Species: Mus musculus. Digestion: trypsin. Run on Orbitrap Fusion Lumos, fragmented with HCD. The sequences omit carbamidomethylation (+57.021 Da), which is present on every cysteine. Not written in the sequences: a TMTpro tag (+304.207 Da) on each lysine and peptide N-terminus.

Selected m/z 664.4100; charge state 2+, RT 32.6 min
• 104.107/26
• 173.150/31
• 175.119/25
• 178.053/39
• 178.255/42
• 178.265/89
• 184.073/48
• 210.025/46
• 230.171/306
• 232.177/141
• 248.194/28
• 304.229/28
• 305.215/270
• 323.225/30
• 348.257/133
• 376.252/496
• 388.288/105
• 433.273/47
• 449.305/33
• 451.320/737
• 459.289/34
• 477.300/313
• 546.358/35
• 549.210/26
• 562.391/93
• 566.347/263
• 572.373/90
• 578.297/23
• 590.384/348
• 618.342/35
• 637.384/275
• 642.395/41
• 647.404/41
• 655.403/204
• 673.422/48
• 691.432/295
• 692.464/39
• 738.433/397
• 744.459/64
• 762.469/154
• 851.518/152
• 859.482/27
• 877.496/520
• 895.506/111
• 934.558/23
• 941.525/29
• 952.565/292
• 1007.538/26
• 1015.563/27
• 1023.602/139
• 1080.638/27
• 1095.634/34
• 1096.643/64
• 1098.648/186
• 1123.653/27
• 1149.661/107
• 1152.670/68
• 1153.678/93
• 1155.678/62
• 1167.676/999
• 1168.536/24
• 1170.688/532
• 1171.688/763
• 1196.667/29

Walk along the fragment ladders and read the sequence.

The precursor is at m/z 664.4100, its charge is 2+, and its neutral mass is 1326.805 Da.

y series | from C-terminus | start H2O + H+ (19.018):
y1 451.320: +432.302 = K(+304.21)
y2 566.347: +115.027 = D
y3 637.384: +71.037 = A
y4 738.433: +101.049 = T
y5 851.518: +113.085 = L/I
y6 952.565: +101.047 = T
Spacing between the final y ion and MH+: 375.25 = A with the terminal +304.21

From a start of one proton (1.007), the b ions read from the N-terminal end:
b1 376.252: +375.245 = A with the terminal +304.21
b2 477.300: +101.048 = T
b3 590.384: +113.084 = L/I
b4 691.432: +101.048 = T
b5 762.469: +71.037 = A
b6 877.496: +115.027 = D
Last b -> MH+ - H2O (whole peptide): 432.31 = K(+304.21)

Match: ATLTADK, calculated mass 1326.800 Da. The ladders do not distinguish L from I.

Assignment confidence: fairly high, 95%
Identified fragments:
m/z 305.215: cleaved tag
m/z 348.257: a1
m/z 376.252: b1
m/z 449.305: a2
m/z 451.320: y1
m/z 459.289: b2-H2O
m/z 477.300: b2
m/z 562.391: a3
m/z 566.347: y2
m/z 572.373: b3-H2O
m/z 590.384: b3
m/z 637.384: y3
m/z 655.403: precursor-H2O²⁺
m/z 673.422: b4-H2O
m/z 691.432: b4
m/z 738.433: y4
m/z 744.459: b5-H2O
m/z 762.469: b5
m/z 851.518: y5
m/z 859.482: b6-H2O
m/z 877.496: b6
m/z 934.558: y6-H2O
m/z 952.565: y6